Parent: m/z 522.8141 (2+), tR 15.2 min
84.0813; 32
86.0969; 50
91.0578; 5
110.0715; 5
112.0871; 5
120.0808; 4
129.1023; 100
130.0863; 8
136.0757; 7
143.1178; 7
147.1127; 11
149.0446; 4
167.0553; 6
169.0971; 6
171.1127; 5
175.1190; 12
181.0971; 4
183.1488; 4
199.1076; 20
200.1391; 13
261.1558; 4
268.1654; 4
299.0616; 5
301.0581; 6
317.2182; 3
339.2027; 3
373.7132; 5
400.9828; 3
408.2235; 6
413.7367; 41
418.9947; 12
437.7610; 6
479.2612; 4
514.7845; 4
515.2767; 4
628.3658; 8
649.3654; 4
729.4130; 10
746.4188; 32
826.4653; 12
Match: VAKPAVAFGGK
Match confidence: very high
Theoretical neutral mass: 1043.6128 Da; Error: +0.8 ppm; Intensity explained: 47%
Fragment annotation: {"immonium K-NH3": 84.08, "immonium F": 120.08, "y1-H2O": 129.10, "y1-NH3": 130.09, "a2": 143.12, "y1": 147.11, "b2": 171.11, "y3": 261.16, "y8++": 373.71, "y4": 408.22, "y9++": 437.76, "y5": 479.26, "y7": 649.37, "y8": 746.42}

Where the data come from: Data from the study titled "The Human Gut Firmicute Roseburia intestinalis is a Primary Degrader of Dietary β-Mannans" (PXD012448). The origin of the sample is Roseburia intestinalis L1-82. The sample: strain: L1-82; genome: PRJNA30005; medium: YCFA with 0.5% acetylated galactoglucomannan; time: mid-exponential phase. Peptides were generated by digestion with trypsin. Fragmentation by HCD; spectra measured on Q Exactive.